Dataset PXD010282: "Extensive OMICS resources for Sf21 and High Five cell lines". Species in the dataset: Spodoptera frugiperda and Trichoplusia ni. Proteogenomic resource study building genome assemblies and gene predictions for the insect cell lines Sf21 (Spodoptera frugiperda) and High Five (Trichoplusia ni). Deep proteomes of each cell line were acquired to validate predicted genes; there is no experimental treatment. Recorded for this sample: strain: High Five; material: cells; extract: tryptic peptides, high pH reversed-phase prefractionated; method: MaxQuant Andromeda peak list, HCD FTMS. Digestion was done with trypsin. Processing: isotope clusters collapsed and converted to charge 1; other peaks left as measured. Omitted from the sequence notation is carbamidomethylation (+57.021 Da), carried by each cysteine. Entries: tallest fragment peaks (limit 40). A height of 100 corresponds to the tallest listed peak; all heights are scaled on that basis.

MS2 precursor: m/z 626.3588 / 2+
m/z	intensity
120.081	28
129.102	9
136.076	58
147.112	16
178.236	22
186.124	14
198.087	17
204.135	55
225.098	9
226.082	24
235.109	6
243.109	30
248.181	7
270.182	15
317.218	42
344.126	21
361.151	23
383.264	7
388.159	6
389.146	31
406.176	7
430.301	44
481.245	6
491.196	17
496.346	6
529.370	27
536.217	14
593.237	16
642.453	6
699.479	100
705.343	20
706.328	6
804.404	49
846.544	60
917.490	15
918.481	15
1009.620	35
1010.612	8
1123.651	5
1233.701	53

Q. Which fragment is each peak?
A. y1+ +K = 147.112, y2+ +G = 204.135, y3+ +L = 317.218, y4+ +L = 430.301, y5+ +V = 529.370, y6+ +L = 642.453, y7+ +G = 699.479, y8+ +F = 846.544, y9+ +Y = 1009.620, y10+ +N = 1123.651, b2+ +QN = 243.109, b3+ +Y = 406.176, y1-H2O+ = 129.102, y2-H2O+ = 186.124, b2-H2O+ = 225.098, b2-NH3+ = 226.082, b3-H2O+ = 388.159, b3-NH3+ = 389.146, b4-NH3+ = 536.217, b5-NH3+ = 593.237, b6-H2O+ = 705.343, b6-NH3+ = 706.328, b7-H2O+ = 804.404, b8-H2O+ = 917.490, b8-NH3+ = 918.481, internal GLV = 270.182, internal GLVL = 383.264, internal YFGL = 481.245, immonium F = 120.081, immonium Y = 136.076

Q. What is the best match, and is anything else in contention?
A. QNYFGLVLLGK
Conf.: 0.99

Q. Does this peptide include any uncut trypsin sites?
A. None present.